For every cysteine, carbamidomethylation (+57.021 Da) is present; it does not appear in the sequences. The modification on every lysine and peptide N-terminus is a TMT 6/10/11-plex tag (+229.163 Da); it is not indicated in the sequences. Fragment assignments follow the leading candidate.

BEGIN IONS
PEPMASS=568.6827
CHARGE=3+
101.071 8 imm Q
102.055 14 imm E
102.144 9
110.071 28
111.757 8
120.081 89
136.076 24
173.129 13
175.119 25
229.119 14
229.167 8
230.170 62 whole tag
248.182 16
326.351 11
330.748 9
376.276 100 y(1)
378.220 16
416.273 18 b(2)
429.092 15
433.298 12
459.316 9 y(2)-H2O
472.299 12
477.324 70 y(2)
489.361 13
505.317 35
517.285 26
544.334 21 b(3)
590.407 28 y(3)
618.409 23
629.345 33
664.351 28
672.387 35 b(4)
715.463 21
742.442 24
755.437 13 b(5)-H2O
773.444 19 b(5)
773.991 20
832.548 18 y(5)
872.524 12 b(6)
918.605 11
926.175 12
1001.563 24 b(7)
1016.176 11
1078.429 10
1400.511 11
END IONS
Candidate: SVQQTVELLTK
Probability: 99%
Elemental formula: C70[13C]8H136N16[15N]2O23
Theoretical neutral mass: 1703.0235 Da
Bond coverage: 9 of 10
Species: Rattus norvegicus
Neutral mass: 1703.026 Da

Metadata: Sample source (organism): Rattus norvegicus. Conditions of this sample: strain: INS-1E; material: cell lysate; medium: Krebs-Ringer bicarbonate HEPES buffer; multiplexed conditions: high glucose 16.7 mM and low glucose 2.5 mM at 5, 30 and 60 min. enzyme=trypsin. The mass spectrometer was LTQ Orbitrap Elite.